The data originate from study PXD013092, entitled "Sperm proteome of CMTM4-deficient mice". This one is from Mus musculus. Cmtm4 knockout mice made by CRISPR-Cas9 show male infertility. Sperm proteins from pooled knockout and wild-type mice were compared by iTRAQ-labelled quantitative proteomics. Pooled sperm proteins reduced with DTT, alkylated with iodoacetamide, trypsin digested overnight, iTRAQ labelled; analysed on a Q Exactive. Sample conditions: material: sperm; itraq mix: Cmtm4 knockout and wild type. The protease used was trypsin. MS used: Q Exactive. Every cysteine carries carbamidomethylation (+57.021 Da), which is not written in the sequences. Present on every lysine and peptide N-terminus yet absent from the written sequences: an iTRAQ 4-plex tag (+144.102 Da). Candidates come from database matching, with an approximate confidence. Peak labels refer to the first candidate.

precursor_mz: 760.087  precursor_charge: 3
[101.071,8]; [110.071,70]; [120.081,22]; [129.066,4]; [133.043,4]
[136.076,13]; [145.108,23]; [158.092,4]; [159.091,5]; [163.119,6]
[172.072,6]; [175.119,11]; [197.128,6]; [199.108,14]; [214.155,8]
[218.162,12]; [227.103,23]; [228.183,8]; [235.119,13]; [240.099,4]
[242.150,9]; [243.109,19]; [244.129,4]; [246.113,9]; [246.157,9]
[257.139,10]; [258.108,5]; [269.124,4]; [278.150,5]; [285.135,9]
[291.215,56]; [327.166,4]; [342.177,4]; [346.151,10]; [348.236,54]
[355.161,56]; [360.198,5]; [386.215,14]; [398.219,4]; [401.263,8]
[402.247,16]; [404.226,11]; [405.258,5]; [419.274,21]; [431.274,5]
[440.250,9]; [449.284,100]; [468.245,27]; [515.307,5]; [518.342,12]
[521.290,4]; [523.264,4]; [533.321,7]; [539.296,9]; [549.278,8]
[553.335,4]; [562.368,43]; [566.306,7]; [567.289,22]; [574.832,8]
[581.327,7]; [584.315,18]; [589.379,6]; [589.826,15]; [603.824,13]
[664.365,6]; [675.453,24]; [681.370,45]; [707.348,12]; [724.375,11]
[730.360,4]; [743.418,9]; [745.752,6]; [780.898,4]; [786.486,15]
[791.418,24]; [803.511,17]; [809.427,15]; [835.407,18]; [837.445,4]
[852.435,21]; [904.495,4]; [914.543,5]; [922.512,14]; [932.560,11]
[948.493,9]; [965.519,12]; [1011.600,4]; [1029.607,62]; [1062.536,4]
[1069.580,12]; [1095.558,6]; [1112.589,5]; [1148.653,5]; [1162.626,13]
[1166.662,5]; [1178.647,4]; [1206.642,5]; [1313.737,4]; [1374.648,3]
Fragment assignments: 291.215 -> y1+ +K, 348.236 -> y2+ +G, 449.284 -> y3+ +T, 562.368 -> y4+ +I, 675.453 -> y5+ +L, 803.511 -> y6+ +Q, 932.560 -> y7+ +E, 1029.607 -> y8+ +P, 515.307 -> y8++, 1166.662 -> y9+ +H, 1313.737 -> y10+ +F, 246.157 -> b1+ +T, 404.226 -> b3+ +GT, 567.289 -> b4+ +Y, 724.375 -> b5+ +R[Deamidated], 852.435 -> b6+ +Q, 965.519 -> b7+ +L, 1112.589 -> b8+ +F, 431.274 -> y3-H2O+, 786.486 -> y6-NH3+, 914.543 -> y7-H2O+, 1011.600 -> y8-H2O+, 1148.653 -> y9-H2O+, 574.832 -> y9-H2O++, 386.215 -> b3-H2O+, 549.278 -> b4-H2O+, 707.348 -> b5-NH3+, 835.407 -> b6-NH3+, 948.493 -> b7-NH3+, 1095.558 -> b8-NH3+, 218.162 -> a1+, 539.296 -> a4+, 199.108 -> int PE-CO, 214.155 -> int QL-CO, 227.103 -> int PE, 235.119 -> int HP, 240.099 -> int EQ-H2O, 242.150 -> int QL, 257.139 -> int FH-CO, 258.108 -> int EQ, 285.135 -> int FH, 355.161 -> int PEQ, 398.219 -> int LFH, 468.245 -> int PEQL, 581.327 -> int PEQLI, 101.071 -> imm. Q, 110.071 -> imm. H, 120.081 -> imm. F, 136.076 -> imm. Y, 145.108 -> tag ion
Sequence: TGTYR[Deamidated]QLFHPEQLITGK (0.90)
Modified residues: citrullination on R5; Matched intensity: 68%; Bond coverage: 15 of 16; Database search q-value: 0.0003; Precursor neutral mass: 2277.239 Da; Residues whose order the peaks leave open: G2-T3